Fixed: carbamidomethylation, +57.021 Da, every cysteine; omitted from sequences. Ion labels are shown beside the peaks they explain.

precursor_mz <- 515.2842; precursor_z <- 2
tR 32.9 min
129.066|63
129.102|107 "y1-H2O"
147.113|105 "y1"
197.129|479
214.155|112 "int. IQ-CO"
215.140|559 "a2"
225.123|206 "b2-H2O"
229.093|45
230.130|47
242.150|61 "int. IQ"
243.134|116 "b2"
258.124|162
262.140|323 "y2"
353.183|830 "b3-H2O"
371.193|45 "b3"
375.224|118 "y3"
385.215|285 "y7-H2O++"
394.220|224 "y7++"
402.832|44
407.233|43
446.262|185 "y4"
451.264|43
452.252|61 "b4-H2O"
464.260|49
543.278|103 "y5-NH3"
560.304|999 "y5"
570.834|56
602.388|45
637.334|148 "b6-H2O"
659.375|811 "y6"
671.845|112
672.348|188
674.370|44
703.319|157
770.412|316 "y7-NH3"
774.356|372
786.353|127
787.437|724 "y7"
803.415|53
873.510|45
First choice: EIQVNAIDK
Match probability: 0.99
Next best: -
Elemental formula: C44H76N12O16
Bonds covered: 7 of 8

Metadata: In terms of species, the sample is from Homo sapiens. The experiment used HCD for fragmentation.